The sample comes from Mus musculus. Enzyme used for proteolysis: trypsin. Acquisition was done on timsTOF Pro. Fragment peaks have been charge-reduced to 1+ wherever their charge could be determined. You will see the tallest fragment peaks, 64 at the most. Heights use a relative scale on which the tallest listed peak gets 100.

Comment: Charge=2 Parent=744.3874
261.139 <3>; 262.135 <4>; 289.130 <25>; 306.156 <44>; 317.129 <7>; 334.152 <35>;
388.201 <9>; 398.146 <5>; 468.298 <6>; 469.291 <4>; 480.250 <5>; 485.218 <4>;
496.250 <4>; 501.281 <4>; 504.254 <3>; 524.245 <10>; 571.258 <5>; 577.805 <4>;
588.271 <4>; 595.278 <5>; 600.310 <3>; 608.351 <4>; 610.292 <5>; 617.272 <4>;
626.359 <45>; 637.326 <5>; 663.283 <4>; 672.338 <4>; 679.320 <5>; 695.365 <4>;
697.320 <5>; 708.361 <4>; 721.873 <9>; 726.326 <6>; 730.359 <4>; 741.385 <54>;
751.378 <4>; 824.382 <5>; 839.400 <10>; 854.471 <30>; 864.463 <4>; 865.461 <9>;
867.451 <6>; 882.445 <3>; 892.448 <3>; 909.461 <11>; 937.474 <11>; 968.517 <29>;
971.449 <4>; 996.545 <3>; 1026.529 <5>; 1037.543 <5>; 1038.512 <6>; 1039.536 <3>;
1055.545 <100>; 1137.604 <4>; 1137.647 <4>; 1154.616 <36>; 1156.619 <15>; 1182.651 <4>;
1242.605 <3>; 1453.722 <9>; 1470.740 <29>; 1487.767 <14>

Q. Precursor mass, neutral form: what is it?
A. 1486.760 Da. Working: subtract the proton mass 1.00728 from the m/z, then multiply by 2.

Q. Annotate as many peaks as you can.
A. y_4 (468.298) | y_6 +GT (626.359) | y_7 +D (741.385) | y_8 +I (854.471) | y_9 +N (968.517) | y_10 +S (1055.545) | y_11 +V (1154.616) | y_11^2 (577.805) | b_2 +WF (334.152) | y_6-H2O (608.351) | y_10-H2O (1037.543) | y_10-NH3 (1038.512) | y_11-NH3 (1137.604) | b_5-NH3 (617.272) | b_6-NH3 (730.359) | a_2 (306.156) | precursor (1487.767)

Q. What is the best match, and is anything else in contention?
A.
* WFVSNIDGTHIAK | 99%

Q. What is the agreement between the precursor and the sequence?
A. Since the calculated m/z is 744.3857, the error works out to +2.3 ppm.

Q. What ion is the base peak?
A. The ion observed at m/z 1055.545 is y_10. It represents the last 10 residues (SNIDGTHIAK), charge 1+.

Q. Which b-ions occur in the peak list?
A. b2.

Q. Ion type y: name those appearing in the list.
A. y4, y6, y7, y8, y9, y10 and y11.